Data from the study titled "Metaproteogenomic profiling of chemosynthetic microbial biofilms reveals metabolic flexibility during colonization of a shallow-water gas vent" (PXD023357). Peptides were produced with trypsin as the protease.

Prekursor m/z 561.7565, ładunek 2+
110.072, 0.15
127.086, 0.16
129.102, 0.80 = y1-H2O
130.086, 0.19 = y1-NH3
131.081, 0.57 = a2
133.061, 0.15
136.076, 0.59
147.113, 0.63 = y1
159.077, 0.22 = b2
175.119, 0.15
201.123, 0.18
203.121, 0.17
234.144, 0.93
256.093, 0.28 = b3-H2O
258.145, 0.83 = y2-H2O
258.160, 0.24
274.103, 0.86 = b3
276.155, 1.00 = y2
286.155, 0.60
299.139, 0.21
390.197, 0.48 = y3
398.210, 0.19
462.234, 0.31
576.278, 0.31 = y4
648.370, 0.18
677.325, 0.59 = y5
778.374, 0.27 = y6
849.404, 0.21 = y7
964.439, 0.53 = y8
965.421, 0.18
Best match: ASDATTWNEK
Match confidence: confident, 99%
Mods: none; Chemical formula: C47H71N13O19; Precursor error: -0.4 ppm; Explained intensity: 64%; Backbone bonds with an ion: 8 of 9; Neutral mass: 1121.498 Da